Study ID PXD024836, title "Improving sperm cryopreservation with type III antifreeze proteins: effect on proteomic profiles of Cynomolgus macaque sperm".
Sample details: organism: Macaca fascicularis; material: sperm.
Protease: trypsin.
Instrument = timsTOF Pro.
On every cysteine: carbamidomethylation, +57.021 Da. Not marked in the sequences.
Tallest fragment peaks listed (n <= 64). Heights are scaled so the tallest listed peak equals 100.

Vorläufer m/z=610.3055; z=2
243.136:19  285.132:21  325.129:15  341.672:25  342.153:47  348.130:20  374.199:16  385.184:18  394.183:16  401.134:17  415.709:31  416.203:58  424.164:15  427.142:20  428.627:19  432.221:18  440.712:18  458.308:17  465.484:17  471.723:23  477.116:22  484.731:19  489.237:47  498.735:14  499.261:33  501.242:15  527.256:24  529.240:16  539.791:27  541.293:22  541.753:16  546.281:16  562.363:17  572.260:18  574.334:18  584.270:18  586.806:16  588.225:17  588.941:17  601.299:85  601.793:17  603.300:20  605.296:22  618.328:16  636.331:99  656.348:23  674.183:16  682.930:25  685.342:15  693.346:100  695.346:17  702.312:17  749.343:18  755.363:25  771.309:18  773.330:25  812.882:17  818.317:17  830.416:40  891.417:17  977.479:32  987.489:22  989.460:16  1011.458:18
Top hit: ELFHGPTGSFK [50%]
Observed mass: 1218.596 Da
Annotation: 243.136 b2 | 342.153 int(FHG) | 415.709 y8^2+ | 489.237 y9^2+ | 499.261 a4 | 527.256 b4 | 584.270 b5 | 601.299 parent-H2O^2+ | 601.793 parent-NH3^2+ | 618.328 y6-H2O | 636.331 y6 | 693.346 y7 | 830.416 y8 | 977.479 y9